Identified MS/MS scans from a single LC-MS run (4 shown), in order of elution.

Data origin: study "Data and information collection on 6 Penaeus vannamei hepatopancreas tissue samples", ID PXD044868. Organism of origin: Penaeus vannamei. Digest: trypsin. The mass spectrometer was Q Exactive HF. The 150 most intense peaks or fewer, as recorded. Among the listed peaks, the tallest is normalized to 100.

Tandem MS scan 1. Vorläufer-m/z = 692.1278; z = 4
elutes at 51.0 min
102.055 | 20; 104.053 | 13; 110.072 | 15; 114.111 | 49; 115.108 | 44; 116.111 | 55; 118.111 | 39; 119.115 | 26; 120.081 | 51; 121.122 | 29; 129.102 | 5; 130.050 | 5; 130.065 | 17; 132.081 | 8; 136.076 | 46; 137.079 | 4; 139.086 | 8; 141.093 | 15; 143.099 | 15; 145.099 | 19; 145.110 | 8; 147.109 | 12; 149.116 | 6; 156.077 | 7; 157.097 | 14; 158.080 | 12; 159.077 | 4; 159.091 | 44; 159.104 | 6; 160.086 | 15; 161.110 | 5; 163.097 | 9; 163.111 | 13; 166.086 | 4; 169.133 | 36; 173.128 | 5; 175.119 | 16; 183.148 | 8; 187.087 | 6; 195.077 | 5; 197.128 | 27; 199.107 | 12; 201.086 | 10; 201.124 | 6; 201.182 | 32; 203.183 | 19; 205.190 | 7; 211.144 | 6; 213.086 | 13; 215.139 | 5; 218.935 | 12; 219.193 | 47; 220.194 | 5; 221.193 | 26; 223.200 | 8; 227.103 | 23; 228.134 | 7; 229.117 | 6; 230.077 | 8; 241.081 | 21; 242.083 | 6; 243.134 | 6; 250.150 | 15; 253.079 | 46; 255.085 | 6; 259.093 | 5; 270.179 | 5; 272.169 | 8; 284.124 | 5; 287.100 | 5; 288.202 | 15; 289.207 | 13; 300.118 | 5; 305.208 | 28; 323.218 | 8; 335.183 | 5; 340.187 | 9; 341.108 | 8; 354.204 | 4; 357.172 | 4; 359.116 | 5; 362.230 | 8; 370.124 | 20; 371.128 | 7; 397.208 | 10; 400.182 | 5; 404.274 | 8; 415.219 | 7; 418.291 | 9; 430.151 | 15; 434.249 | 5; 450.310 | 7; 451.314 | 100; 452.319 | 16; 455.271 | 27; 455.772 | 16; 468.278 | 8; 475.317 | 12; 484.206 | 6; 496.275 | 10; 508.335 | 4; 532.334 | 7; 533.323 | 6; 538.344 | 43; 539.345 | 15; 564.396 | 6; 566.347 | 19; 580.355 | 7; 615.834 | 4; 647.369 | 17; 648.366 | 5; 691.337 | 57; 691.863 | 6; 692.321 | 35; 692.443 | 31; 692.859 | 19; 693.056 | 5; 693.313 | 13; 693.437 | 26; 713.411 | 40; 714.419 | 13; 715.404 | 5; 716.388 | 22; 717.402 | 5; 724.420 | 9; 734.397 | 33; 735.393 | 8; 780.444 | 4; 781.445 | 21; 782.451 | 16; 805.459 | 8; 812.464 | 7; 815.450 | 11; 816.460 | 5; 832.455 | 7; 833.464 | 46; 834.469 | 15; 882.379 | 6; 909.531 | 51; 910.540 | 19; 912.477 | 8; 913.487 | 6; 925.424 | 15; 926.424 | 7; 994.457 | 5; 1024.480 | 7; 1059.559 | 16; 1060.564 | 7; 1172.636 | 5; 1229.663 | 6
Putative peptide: (itraq8)-GLGN(deam)SVPELGVAENDVPVFDK(itraq8) (confidence 95%)
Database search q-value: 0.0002 | Source protein: Isochorismatase domain-containing protein 1 (C7M84_021126, A0A423SAB7) | Taxon: Penaeus vannamei
Fragment matches: 102.055 E immonium; 114.111 reporter; 115.108 reporter; 116.111 reporter; 118.111 reporter; 119.115 reporter; 121.122 reporter; 228.134 int(GVA); 270.179 int(LGV); 340.187 int(PEL); 341.108 int(END-H2O); 359.116 int(END); 362.230 b1; 397.208 int(PELG); 451.314 y1; 452.319 y1 isotope; 455.271 y5++; 455.772 y5++ isotope; 475.317 b2; 496.275 int(PELGV); 532.334 b3; 566.347 y2; 647.369 b4; 713.411 y3; 714.419 y3 isotope; 716.388 b5-H2O; 734.397 b5; 815.450 b6-H2O; 816.460 b6-H2O isotope; 833.464 b6; 834.469 b6 isotope; 909.531 y5; 910.540 y5 isotope; 1059.559 b8; 1060.564 b8 isotope; 1172.636 b9; 1229.663 b10

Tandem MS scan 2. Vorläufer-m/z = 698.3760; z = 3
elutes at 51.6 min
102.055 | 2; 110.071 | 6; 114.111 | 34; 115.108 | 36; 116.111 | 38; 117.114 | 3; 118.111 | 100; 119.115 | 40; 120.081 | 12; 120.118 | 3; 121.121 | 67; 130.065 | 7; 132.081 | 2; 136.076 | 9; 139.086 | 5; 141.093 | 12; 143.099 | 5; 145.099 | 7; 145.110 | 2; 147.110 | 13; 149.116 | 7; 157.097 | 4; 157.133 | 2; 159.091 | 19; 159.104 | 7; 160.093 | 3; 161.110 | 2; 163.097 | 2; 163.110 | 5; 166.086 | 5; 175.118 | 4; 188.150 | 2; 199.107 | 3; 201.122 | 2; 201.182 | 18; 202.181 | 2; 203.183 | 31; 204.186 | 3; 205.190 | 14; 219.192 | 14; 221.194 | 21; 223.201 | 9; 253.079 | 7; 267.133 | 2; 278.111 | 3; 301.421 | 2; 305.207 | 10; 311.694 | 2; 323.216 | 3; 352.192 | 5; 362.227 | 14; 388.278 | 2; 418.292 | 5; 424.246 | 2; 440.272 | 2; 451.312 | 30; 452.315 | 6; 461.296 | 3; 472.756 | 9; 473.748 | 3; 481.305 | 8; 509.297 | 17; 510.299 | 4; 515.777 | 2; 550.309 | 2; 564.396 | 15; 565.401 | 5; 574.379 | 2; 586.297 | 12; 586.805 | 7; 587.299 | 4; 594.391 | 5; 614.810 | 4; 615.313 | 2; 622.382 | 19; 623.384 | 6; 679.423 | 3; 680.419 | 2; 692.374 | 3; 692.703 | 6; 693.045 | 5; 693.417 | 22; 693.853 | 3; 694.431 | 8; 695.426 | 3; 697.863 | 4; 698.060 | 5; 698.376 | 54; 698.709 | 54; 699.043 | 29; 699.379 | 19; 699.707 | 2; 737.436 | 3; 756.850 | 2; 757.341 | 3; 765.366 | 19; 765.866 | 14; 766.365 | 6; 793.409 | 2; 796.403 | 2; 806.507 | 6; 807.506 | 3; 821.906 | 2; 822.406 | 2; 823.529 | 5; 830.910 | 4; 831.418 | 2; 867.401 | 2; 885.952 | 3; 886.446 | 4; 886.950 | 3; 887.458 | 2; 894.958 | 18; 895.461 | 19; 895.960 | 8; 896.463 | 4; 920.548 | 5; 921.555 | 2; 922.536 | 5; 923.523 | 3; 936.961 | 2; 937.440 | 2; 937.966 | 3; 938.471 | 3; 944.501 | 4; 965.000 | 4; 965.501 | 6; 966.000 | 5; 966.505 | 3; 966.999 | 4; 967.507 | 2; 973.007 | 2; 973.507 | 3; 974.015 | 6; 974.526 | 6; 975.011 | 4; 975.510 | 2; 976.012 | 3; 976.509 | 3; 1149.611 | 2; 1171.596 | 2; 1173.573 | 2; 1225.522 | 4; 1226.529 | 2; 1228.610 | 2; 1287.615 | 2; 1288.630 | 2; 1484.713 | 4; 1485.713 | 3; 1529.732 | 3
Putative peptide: (itraq8)-GFLAINNDGWDLK(itraq8) with a sodium ion in place of a proton (+21.982 Da); the site is not settled (confidence 90%)
Fragment matches: 114.111 reporter; 115.108 reporter; 116.111 reporter; 117.114 reporter; 118.111 reporter; 119.115 reporter; 120.118 reporter; 121.121 reporter; 159.091 W immonium; 160.093 W immonium isotope; 362.227 b1; 424.246 y4-H2O++; 451.312 y1; 452.315 y1 isotope; 481.305 a2; 509.297 b2; 510.299 b2 isotope; 564.396 y2; 565.401 y2 isotope; 594.391 a3; 622.382 b3; 623.384 b3 isotope; 679.423 y3; 692.374 parent-H2O+++; 692.703 parent-NH3+++; 693.417 b4; 698.376 parent+++; 698.709 parent+++ isotope; 699.043 parent+++ 2nd isotope; 699.379 parent+++ 3rd isotope; 806.507 b5; 807.506 b5 isotope; 920.548 b6; 921.555 b6 isotope; 922.536 y5; 1171.596 b8; 1173.573 y7; 1228.610 b9; 1287.615 y8; 1529.732 b11

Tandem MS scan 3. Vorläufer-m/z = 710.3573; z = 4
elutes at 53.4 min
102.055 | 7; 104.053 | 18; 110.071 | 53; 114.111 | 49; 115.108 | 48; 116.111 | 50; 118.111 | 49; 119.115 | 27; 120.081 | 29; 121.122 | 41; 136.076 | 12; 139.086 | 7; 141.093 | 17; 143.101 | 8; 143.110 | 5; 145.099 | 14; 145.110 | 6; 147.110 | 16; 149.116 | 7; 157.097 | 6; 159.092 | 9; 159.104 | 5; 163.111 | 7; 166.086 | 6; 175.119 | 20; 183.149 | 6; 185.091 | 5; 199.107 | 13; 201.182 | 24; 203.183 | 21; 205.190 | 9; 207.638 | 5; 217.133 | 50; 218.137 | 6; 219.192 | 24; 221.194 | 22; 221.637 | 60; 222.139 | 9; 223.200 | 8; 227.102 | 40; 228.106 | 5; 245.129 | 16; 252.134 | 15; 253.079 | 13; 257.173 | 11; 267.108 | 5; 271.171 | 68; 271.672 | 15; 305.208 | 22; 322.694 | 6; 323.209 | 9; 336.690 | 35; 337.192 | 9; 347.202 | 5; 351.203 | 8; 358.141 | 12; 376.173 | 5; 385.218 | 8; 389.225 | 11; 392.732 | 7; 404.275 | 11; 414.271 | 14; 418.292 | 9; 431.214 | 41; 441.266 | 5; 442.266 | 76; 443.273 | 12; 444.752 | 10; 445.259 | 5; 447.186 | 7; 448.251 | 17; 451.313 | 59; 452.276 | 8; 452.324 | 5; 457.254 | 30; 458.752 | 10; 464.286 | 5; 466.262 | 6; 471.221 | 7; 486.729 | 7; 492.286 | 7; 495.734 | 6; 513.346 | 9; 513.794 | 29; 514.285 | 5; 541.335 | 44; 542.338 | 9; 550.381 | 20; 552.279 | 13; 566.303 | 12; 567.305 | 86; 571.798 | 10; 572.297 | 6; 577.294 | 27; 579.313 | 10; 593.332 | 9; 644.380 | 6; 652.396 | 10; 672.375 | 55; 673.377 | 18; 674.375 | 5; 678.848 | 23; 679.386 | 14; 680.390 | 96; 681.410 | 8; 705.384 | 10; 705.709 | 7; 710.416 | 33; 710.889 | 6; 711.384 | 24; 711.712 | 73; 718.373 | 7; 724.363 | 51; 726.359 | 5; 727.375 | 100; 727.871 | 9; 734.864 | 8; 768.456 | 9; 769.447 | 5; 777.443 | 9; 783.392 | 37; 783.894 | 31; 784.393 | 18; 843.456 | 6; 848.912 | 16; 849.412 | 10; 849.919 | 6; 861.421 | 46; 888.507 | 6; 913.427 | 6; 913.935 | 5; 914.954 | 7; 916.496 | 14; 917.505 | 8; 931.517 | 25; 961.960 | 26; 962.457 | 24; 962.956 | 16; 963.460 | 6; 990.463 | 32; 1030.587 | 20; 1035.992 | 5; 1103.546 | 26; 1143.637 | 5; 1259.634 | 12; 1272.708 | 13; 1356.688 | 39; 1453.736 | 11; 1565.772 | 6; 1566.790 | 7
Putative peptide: (itraq8)-HVMPFPEMPSFDVTESMVK(itraq8) plus a sodium ion in place of a proton (+21.982 Da), site not determined (confidence 90%)
Source protein: Angiotensin-converting enzyme (C7M84_002895, A0A3R7PPB7) | Taxon: Penaeus vannamei
Fragment matches: 102.055 E immonium; 104.053 M immonium; 110.071 H immonium; 114.111 reporter; 115.108 reporter; 116.111 reporter; 118.111 reporter; 119.115 reporter; 121.122 reporter; 221.637 b1++; 222.139 b1++ isotope; 271.171 b2++; 271.672 b2++ isotope; 305.208 cleaved tag; 336.690 b3++; 337.192 b3++ isotope; 358.141 int(PEM); 385.218 b4++; 414.271 a1; 442.266 b1; 443.273 b1 isotope; 447.186 int(ESMV); 451.313 y1; 458.752 b5++; 471.221 int(PFPE); 513.346 a2; 541.335 b2; 542.338 b2 isotope; 550.381 y2; 571.798 b7++; 572.297 b7++ isotope; 644.380 a3; 672.375 b3; 673.377 b3 isotope; 674.375 b3 2nd isotope; 681.410 y3; 726.359 y10-NH3++; 734.864 y10++; 768.456 y4; 783.392 y11++; 783.894 y11++ isotope; 784.393 y11++ 2nd isotope; 848.912 y12++; 849.412 y12++ isotope; 849.919 y12++ 2nd isotope; 913.427 y13++; 913.935 y13++ isotope; 916.496 b5; 917.505 b5 isotope; 961.960 y14++; 962.457 y14++ isotope; 962.956 y14++ 2nd isotope; 963.460 y14++ 3rd isotope; 1565.772 y11

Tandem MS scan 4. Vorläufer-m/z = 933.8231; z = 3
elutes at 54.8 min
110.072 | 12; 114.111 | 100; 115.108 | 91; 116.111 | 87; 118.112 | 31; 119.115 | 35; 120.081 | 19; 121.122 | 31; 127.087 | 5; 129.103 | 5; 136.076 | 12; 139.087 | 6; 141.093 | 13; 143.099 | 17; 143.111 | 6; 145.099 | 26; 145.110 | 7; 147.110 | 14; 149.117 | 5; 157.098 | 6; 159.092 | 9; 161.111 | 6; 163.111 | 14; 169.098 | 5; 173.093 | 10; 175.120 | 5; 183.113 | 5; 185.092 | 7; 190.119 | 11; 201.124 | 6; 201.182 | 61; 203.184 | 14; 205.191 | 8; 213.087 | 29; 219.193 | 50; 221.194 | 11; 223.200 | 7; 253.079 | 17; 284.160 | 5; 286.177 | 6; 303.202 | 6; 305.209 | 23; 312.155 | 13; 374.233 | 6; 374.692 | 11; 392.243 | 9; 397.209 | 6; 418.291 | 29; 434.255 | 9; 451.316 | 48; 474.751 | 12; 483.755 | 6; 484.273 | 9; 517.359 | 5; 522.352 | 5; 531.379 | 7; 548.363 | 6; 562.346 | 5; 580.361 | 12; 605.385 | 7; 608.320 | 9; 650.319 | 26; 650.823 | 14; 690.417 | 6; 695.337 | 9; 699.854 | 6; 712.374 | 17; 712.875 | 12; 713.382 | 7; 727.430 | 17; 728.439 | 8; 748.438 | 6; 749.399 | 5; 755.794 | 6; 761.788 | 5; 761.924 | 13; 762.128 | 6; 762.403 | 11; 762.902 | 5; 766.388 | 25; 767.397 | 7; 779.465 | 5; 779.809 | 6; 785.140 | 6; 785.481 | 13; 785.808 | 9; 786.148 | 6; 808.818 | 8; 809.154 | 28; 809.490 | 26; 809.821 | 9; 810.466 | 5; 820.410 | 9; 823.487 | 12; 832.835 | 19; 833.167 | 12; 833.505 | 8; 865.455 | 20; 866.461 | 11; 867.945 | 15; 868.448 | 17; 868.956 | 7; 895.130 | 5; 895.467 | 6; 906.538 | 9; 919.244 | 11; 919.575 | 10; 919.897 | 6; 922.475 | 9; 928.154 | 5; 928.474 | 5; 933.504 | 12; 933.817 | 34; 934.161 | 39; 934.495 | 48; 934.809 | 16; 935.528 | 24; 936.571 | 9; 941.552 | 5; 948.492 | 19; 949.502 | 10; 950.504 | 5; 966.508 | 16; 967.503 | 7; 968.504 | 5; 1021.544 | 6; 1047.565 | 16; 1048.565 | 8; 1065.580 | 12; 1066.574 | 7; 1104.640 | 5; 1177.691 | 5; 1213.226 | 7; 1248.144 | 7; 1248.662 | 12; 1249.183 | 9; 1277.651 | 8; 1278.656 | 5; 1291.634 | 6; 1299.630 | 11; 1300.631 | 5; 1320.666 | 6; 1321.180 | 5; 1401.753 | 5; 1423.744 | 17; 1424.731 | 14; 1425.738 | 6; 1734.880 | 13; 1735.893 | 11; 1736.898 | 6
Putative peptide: (itraq8)-SSESAVTVPDVPSFETLFEK(itraq8), carrying a sodium ion in place of a proton (+21.982 Da) at an undetermined site (confidence 90%)
Fragment matches: 114.111 reporter; 115.108 reporter; 116.111 reporter; 118.112 reporter; 119.115 reporter; 121.122 reporter; 284.160 int(VPS); 392.243 b1; 451.316 y1; 562.346 y2-H2O; 580.361 y2; 608.320 b3; 695.337 b4; 727.430 y3; 728.439 y3 isotope; 766.388 b5; 767.397 b5 isotope; 823.487 y4-NH3; 865.455 b6; 866.461 b6 isotope; 867.945 y12++; 868.448 y12++ isotope; 868.956 y12++ 2nd isotope; 928.154 parent-NH3+++; 933.817 parent+++; 941.552 y5; 948.492 b7-H2O; 949.502 b7-H2O isotope; 950.504 b7-H2O 2nd isotope; 966.508 b7; 967.503 b7 isotope; 968.504 b7 2nd isotope; 1047.565 b8-H2O; 1048.565 b8-H2O isotope; 1065.580 b8; 1299.630 b10; 1300.631 b10 isotope; 1401.753 y9; 1734.880 y12; 1735.893 y12 isotope; 1736.898 y12 2nd isotope